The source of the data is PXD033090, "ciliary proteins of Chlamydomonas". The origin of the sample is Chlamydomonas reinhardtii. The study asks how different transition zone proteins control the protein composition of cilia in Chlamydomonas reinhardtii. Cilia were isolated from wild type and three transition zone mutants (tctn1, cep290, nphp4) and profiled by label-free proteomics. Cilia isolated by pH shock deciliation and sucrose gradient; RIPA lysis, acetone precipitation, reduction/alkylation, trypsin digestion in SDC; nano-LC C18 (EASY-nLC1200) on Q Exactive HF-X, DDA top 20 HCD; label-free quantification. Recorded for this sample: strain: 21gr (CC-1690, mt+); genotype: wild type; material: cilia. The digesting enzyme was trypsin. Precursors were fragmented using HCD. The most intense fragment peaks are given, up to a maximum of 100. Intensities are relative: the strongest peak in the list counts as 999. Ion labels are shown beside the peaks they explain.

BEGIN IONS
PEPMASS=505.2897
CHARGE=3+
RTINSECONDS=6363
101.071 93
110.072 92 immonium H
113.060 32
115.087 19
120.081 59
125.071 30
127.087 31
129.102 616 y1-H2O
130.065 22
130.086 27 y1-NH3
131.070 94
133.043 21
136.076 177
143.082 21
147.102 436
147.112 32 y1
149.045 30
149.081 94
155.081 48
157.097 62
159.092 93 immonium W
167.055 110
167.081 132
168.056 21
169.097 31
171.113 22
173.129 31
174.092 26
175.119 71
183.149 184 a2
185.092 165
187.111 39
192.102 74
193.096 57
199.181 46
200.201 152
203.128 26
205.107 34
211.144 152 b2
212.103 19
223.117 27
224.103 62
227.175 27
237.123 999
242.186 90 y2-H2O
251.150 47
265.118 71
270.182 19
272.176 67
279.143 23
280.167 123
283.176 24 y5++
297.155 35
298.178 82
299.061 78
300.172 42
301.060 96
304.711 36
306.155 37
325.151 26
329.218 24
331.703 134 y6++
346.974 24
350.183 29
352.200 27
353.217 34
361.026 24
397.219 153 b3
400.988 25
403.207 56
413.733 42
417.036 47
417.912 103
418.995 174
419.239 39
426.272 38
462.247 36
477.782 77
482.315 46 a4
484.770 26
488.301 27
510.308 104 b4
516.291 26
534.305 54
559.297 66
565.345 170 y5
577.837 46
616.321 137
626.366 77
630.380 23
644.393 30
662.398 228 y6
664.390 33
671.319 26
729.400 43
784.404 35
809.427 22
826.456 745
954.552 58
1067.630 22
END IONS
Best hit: PLWLPGSTPPAHLK - good, 85%
Modifications: none
Monoisotopic mass: 1512.8453 Da
Explained intensity: 25%
Backbone bonds with an ion: 6 of 13
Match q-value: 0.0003
Protein match: Chlorophyll a-b binding protein, chloroplastic (LhcI-5, Q75VY6)
Residues: 30-43
Measured neutral mass: 1512.847 Da